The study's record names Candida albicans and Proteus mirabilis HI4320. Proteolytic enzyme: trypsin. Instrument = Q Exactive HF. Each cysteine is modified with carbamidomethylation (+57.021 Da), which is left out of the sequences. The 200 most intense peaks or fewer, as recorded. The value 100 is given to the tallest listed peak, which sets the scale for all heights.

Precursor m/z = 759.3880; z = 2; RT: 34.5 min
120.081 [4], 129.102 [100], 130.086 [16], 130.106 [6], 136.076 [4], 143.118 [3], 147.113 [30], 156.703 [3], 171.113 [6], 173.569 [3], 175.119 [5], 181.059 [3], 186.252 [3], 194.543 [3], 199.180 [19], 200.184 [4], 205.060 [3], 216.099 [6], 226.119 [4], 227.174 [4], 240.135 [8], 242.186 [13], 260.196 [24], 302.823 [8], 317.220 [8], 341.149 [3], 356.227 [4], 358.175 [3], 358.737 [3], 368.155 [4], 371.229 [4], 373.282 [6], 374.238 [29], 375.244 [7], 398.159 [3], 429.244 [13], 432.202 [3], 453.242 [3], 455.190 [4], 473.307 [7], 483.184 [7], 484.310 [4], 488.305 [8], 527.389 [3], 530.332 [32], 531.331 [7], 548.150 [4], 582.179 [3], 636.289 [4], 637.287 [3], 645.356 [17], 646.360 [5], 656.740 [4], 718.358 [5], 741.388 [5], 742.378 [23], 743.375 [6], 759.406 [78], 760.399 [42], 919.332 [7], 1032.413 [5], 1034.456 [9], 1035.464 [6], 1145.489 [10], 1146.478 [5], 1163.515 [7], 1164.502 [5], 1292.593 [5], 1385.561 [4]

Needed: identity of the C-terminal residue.
Lysine, i.e. K.

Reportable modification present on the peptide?
No, nothing to report.

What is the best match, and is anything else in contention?
- ILKENSDDDDILK: 0.99

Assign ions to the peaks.
129.102 → y1-H2O
147.113 → y1
260.196 → y2
199.180 → a2
130.086 → y1-NH3
242.186 → y2-H2O
1145.489 → b10
1034.456 → y9
488.305 → y4
1035.464 → y9 isotope
373.282 → y3
130.106 → y1-H2O isotope
718.358 → y6
1146.478 → y10-NH3
371.229 → int LKE
484.310 → b4
227.174 → b2
200.184 → a2 isotope

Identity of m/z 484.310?
m/z 484.310 = b4; the first 4 residues (ILKE), charge 1+.